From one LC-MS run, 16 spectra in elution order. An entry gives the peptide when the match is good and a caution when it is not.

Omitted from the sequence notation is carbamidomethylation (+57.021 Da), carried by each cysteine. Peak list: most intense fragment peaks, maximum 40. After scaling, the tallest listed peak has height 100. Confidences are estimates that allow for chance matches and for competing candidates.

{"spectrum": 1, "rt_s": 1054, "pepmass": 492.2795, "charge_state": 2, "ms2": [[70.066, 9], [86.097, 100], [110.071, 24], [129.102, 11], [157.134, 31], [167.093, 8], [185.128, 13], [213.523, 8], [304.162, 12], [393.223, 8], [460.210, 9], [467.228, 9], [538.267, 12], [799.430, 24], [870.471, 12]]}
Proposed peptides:
1. IASEHLVSK (confidence 90%)
Modified residues: none
Calculated mass: 982.5447 Da
Peak assignments: 86.097: L/I immonium, 157.134: a2, 799.430: y7, 110.071: H immonium, 185.128: b2, 870.471: y8, 538.267: b5, 129.102: y1-H2O, 467.228: SEHL internal

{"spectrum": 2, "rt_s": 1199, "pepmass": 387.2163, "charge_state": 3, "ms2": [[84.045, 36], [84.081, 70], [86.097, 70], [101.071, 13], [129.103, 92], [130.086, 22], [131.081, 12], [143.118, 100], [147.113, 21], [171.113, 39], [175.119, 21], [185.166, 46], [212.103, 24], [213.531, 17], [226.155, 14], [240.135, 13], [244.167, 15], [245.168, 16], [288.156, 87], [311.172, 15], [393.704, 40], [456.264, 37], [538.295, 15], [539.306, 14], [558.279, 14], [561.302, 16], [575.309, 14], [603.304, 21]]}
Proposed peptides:
1. RRFDPNVQK (confidence 90%)
Modified residues: none
Calculated mass: 1158.6258 Da
Peak assignments: 129.103: y1-H2O, 288.156: b4++, 84.081: K-NH3 immonium, 393.704: b6++, 84.045: Q-NH3 immonium, 130.086: y1-NH3, 147.113: y1, 311.172: PNV internal, 575.309: b4, 558.279: b4-NH3, 101.071: Q immonium

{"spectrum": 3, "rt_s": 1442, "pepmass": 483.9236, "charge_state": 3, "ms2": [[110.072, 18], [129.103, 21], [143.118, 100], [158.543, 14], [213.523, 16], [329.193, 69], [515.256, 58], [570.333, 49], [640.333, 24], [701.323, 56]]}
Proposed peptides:
1. GIHRVSVGEGEGPR (confidence 90%)
Modified residues: none
Calculated mass: 1448.7484 Da
Peak assignments: 143.118: a2, 329.193: y3, 515.256: y5, 701.323: y7, 640.333: y12++, 110.072: H immonium

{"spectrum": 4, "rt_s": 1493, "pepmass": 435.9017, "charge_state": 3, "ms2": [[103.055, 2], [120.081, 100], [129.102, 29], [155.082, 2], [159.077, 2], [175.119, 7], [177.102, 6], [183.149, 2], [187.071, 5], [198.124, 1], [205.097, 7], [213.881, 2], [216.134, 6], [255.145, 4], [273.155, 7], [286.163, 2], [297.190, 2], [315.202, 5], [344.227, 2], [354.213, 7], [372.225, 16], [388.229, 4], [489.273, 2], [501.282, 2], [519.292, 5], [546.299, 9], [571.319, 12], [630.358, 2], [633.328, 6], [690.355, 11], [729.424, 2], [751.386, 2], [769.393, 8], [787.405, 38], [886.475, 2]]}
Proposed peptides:
1. FGSKVPGSGTNVR (confidence 99%)
Modified residues: none
Calculated mass: 1304.6837 Da
Peak assignments: 120.081: F immonium, 787.405: y8, 372.225: GSKV internal, 690.355: y7, 546.299: y5, 769.393: y8-H2O, 205.097: b2, 273.155: GSK internal, 175.119: y1, 216.134: SK internal, 633.328: y6, 177.102: a2, 519.292: b5, 315.202: SKV internal, 388.229: y3, 255.145: GSK-H2O internal, 489.273: y4, 155.082: PG internal, 159.077: GT internal, 886.475: y9, 297.190: SKV-H2O internal, 501.282: b5-H2O, 198.124: SK-H2O internal

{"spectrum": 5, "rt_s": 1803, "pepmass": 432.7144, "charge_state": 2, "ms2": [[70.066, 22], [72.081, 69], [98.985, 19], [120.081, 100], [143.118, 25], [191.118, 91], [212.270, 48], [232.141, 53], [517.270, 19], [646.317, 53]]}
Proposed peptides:
1. AFEAVDGR (confidence 90%)
Modified residues: none
Calculated mass: 863.4137 Da
Peak assignments: 120.081: F immonium, 191.118: a2, 72.081: V immonium, 646.317: y6, 232.141: y2, 517.270: y5

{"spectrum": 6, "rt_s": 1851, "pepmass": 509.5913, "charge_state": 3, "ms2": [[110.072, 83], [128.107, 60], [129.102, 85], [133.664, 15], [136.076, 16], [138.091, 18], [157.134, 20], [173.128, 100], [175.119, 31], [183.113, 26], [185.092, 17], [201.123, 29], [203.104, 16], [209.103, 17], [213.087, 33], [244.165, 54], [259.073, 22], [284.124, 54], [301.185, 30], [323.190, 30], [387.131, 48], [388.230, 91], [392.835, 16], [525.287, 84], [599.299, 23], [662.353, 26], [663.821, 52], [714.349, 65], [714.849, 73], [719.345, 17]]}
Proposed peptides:
1. VTEYNGRGTFTGPK (confidence 90%)
Modified residues: none
Calculated mass: 1525.7525 Da
Peak assignments: 173.128: a2, 129.102: y1-H2O, 714.849: y13++ M+1, 714.349: y13++, 244.165: y2, 663.821: y12++, 301.185: y3, 201.123: b2, 183.113: b2-H2O, 599.299: y11++, 136.076: Y immonium

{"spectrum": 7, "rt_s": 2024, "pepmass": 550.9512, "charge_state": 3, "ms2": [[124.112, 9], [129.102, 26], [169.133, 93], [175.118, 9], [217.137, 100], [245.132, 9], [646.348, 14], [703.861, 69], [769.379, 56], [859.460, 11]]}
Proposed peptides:
1. IMDSAGRVEKFNQR (confidence 90%)
Modified residues: none
Calculated mass: 1649.8308 Da
Peak assignments: 217.137: a2, 703.861: y12++, 769.379: y13++, 646.348: y11++, 245.132: b2, 175.118: y1

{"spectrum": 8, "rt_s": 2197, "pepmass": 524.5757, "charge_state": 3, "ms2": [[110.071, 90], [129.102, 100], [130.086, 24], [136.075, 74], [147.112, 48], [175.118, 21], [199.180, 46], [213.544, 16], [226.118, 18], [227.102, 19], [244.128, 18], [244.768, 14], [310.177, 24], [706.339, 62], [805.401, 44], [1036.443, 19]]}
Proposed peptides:
1. HSFRTDEYPEYK (confidence 90%)
Modified residues: none
Calculated mass: 1570.7052 Da
Peak assignments: 129.102: y1-H2O, 110.071: H immonium, 136.075: Y immonium, 147.112: y1, 130.086: y1-NH3, 310.177: y2, 227.102: PE internal, 1036.443: b8

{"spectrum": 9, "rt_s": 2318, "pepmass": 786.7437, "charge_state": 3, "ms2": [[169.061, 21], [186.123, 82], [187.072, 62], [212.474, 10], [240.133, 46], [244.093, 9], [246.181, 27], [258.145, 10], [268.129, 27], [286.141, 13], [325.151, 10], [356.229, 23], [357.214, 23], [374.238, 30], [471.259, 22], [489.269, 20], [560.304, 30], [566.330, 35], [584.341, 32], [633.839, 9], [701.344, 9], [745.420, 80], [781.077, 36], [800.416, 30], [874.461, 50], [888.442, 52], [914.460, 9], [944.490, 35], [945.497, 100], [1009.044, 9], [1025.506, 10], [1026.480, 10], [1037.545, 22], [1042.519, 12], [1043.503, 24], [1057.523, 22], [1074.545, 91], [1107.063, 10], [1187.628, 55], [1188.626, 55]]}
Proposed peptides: unidentified

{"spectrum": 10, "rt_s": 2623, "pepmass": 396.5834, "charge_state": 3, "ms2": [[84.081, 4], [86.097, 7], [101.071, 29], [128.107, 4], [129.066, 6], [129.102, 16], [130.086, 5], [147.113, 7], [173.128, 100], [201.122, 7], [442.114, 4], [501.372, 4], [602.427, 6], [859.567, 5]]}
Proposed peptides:
1. TVGAGTVTKILK (confidence 45%)
2. TVGAGTVTKIIK (confidence 45%)
I/L variants: identical fragment masses.
Peak assignments under the best match: 173.128: a2, 101.071: GA-CO internal, 129.102: y1-H2O, 86.097: L/I immonium, 147.113: y1, 201.122: b2, 129.066: GA internal, 602.427: y5, 130.086: y1-NH3, 859.567: y8, 84.081: K-NH3 immonium, 501.372: y4

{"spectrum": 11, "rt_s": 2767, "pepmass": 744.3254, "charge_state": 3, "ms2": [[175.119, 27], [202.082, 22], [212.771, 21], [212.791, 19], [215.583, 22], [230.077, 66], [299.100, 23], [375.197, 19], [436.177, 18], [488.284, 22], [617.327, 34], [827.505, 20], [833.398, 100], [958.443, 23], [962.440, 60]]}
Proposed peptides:
1. NDSAAHRDDWTESEELAER (confidence 90%)
Modified residues: none
Calculated mass: 2229.9523 Da
Peak assignments: 833.398: y7, 230.077: b2, 962.440: y8, 617.327: y5, 175.119: y1, 299.100: b3-H2O, 202.082: a2, 488.284: y4, 375.197: y3

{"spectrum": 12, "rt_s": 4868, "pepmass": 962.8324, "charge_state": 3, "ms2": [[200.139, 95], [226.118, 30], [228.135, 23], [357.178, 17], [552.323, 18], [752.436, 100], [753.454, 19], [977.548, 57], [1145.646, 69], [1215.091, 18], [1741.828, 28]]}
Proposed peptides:
1. NIETPEWGTVREETVPAPQPAPAGLAR (confidence 60%)
2. other (confidence 40%)
Peak assignments: 752.436: y8, 200.139: a2, 1145.646: y12, 977.548: y10, 226.118: PQ internal, 1741.828: b15, 228.135: b2, 357.178: b3

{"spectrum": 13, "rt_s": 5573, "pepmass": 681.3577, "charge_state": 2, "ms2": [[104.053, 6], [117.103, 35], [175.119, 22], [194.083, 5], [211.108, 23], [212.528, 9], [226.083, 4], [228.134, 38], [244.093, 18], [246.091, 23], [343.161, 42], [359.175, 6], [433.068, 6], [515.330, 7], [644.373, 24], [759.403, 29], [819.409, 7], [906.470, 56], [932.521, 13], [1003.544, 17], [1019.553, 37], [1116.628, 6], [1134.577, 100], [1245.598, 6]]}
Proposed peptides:
1. VQDLFDENILR (confidence 99%)
Modified residues: none
Calculated mass: 1360.6987 Da
Peak assignments: 1134.577: y9, 906.470: y7, 343.161: b3, 228.134: b2, 1019.553: y8, 759.403: y6, 644.373: y5, 211.108: b2-NH3, 175.119: y1, 244.093: QD internal, 515.330: y4, 1245.598: y10-NH3

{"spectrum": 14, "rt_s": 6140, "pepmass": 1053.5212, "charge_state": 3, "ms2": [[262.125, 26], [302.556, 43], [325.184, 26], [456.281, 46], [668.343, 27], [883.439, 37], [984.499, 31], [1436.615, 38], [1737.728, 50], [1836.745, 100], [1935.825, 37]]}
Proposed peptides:
1. IALTGLQAENVLVVDADCEYTNTGEGLHR (confidence 90%)
Modified residues: only the fixed ones
Calculated mass: 3157.5350 Da
Peak assignments: 1836.745: y16, 1737.728: y15, 456.281: b5, 1436.615: y12, 1935.825: y17, 883.439: y8, 984.499: y9, 668.343: y6

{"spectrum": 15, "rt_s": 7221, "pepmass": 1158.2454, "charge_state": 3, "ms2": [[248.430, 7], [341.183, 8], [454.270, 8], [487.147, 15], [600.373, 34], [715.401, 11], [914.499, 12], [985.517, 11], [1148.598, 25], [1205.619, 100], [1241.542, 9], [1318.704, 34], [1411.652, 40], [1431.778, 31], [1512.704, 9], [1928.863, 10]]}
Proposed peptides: unidentified

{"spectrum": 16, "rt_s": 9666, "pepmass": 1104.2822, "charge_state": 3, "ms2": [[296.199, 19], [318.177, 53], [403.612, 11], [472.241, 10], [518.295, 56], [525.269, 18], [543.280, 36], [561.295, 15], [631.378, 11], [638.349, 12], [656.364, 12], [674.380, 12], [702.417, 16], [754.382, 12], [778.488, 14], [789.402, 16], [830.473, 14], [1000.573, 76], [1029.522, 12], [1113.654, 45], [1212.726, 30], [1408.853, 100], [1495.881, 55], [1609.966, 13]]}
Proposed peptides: no peptide assigned

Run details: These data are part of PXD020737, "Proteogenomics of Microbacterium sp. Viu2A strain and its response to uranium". The biological source of the sample is Microbacterium sp. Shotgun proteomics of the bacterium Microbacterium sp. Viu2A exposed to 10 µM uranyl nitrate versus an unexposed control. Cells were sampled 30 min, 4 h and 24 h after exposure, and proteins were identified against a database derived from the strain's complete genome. Sample conditions: strain: Viu2A. Protease: trypsin. MS used: Q Exactive HF.